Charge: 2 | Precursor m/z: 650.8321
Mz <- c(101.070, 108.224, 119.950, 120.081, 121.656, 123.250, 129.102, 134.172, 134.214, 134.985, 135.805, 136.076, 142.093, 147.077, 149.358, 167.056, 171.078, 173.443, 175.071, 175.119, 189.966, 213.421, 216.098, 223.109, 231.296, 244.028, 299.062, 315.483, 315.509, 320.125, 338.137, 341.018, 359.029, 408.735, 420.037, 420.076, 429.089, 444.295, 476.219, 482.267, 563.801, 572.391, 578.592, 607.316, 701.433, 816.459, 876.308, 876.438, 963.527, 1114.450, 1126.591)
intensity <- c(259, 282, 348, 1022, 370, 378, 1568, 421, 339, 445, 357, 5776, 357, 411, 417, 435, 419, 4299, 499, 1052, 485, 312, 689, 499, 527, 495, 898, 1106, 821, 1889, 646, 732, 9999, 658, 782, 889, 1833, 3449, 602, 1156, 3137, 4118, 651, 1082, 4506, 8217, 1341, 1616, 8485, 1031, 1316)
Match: SSYFDEKGLVR (very strong, 99%)
Theoretical neutral mass: 1299.6459 Da
Precursor error: +2.9 ppm
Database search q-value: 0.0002
Protein match: DNA-directed RNA polymerase II subunit RPB2 (POLR2B, P30876)
Location: 31-41
Taxon: Homo sapiens
Fragment matches: y1 175.119, y4 444.295, y5 572.391, y6 701.433, y7 816.459, y7(2+) 408.735, y8 963.527, y8(2+) 482.267, y9 1126.591, y9(2+) 563.801, y10(2+) 607.316, b2 175.071, b3 338.137, b3-H2O 320.125, a2 147.077, Imm-F 120.081, Imm-Y 136.076

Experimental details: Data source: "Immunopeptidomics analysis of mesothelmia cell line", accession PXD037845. The sample was obtained from Homo sapiens. The experiment did not involve protease digestion of the sample. The measurements were made on Orbitrap Fusion.